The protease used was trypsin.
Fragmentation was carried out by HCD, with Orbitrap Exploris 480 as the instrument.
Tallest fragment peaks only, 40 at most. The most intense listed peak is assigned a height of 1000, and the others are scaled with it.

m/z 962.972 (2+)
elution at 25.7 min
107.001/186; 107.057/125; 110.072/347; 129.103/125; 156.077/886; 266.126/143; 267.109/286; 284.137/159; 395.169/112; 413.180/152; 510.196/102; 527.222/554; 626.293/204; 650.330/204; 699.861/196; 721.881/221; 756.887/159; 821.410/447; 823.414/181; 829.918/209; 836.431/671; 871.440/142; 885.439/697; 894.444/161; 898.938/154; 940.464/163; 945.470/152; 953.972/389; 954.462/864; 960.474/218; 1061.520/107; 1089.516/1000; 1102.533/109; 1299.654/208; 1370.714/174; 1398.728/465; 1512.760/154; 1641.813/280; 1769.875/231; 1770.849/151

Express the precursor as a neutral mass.
A neutral mass of 1923.929 Da follows from (m/z − 1.00728) × 2.

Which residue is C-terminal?
Histidine (H)

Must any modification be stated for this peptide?
None to report.

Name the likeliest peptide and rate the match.
GFYDLARHEPLVNEQH
Confidence in the match: 0.99
Could also be: none found

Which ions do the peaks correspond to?
1089.516 = b9; 156.077 = y1; 954.462 = p-NH3(2+); 885.439 = b15(2+); 836.431 = y7; 527.222 = y4; 1398.728 = b12; 821.410 = b14(2+); 953.972 = p-H2O(2+); 110.072 = immonium H; 267.109 = y2-NH3; 1641.813 = b14; 1769.875 = b15; 721.881 = y12(2+); 960.474 = b8; 1299.654 = b11; 626.293 = y5; 650.330 = b11(2+); 699.861 = b12(2+); 823.414 = b7; 756.887 = b13(2+); 284.137 = y2; 1512.760 = b13; 413.180 = y3; 266.126 = y2-H2O; 395.169 = y3-H2O; 1102.533 = y9; 1061.520 = a9; 510.196 = y4-NH3